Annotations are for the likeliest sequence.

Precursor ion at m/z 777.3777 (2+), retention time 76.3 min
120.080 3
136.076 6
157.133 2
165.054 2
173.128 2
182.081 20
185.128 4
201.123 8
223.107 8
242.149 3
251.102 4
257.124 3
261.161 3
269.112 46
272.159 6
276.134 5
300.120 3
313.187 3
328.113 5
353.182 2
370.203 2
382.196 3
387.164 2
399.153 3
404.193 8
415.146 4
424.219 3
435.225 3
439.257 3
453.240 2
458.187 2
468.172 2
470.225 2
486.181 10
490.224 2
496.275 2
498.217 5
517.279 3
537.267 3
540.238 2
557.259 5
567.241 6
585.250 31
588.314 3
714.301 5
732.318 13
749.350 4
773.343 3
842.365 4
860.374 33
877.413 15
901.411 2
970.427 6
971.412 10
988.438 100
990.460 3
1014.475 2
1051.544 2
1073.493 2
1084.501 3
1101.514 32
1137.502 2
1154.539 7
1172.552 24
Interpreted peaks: immonium F (120.080), immonium Y (136.076), internal IA-CO (157.133), internal LS-CO (173.128), y1 (182.081), internal IA (185.128), internal LS (201.123), internal QI (242.149), y2-H2O (251.102), internal QQ (257.124), y2 (269.112), internal ALS (272.159), internal FQ (276.134), b3 (300.120), internal QIA (313.187), internal PDD (328.113), y3 (382.196), internal PDDA (399.153), internal FQQ (404.193), b4 (415.146), y4-H2O (435.225), y4 (453.240), a5 (458.187), b5-H2O (468.172), b5 (486.181), internal PDDAV (498.217), internal FQQI (517.279), a6 (557.259), b6-H2O (567.241), b6 (585.250), b7-H2O (714.301), b7 (732.318), b8-H2O (842.365), b8 (860.374), b9-H2O (970.427), b9-NH3 (971.412), b9 (988.438), y9-NH3 (1051.544), b10-NH3 (1084.501), b10 (1101.514), b11-H2O (1154.539), b11 (1172.552)
Hits:
  SPDDAVFQQIALSY	99%
Mods: none
Calculated mass: 1552.7409 Da
Precursor mass error: -0.1 ppm
Bond coverage: 11 of 13
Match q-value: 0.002
Protein: Carboxypeptidase D (CPD, O75976)
Taxon: Homo sapiens
Precursor neutral mass: 1552.741 Da

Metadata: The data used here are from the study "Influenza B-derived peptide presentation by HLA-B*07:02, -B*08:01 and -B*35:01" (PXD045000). The material is from Homo sapiens. Sample conditions: strain: C1R.B*07:02; material: B-lymphoblastoid cells; genotype: transfected with HLA-B*07:02; treatment: uninfected; extract: HLA class I peptides immunopurified with W6/32 antibody; fraction: pool 1. Enzyme: none (no digestion step). The measurements were made on Q Exactive.